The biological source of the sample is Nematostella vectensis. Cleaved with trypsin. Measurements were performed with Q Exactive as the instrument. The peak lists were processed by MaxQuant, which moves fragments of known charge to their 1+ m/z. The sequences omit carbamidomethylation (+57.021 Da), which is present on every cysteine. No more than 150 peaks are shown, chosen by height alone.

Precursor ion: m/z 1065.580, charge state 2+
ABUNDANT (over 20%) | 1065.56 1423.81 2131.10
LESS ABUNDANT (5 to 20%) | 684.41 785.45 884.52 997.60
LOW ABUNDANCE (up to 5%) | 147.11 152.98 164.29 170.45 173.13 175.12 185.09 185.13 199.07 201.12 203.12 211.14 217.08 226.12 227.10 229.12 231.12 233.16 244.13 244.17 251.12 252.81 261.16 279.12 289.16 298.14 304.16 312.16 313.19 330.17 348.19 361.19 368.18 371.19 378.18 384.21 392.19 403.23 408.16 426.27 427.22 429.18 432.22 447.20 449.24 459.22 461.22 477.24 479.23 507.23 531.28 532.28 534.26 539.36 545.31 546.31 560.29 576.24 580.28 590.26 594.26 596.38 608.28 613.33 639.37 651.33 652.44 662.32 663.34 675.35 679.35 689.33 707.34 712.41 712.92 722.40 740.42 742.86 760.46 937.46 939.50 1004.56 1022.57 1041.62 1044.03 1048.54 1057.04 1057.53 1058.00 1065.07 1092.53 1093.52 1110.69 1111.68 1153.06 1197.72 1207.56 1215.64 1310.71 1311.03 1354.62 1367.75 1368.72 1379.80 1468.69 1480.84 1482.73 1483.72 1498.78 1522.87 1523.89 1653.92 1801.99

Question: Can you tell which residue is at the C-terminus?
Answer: R = arginine.

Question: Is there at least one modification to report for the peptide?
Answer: No, none to report.

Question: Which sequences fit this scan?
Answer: ESIFMVPESIIVTPAIVER (secure, 99%)

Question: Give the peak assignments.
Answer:
internal SI-CO 173.13
y1 175.12
internal AI 185.13
b2-H2O 199.07
internal SI 201.12
internal MV-CO 203.12
b2 217.08
internal PE 227.10
internal VE 229.12
internal MV 231.12
internal IF-CO 233.16
internal FM-CO 251.12
internal IF 261.16
internal FM 279.12
y2 304.16
b3-H2O 312.16
internal SIF 348.19
internal FMV 378.18
y3 403.23
internal PESI 427.22
a4 449.24
b4-H2O 459.22
b4 477.24
internal SIFM 479.23
a5 580.28
b5-H2O 590.26
b5 608.28
internal PESIIV 639.37
a6 679.35
y6 684.41
b6-H2O 689.33
b6 707.34
y13++ 712.41
y7 785.45
y8 884.52
y9 997.60
y10 1110.69
y11 1197.72
y13 1423.81
y14 1522.87
y15 1653.92

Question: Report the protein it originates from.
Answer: Rubisco LSMT substrate-binding domain-containing protein (NEMVEDRAFT_v1g246352, A7SND2), residues 70 to 88.

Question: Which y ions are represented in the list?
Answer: y1, y2, y3, y6, y7, y8, y9, y10, y11, y13, y14 and y15.

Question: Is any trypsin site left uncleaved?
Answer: No missed sites.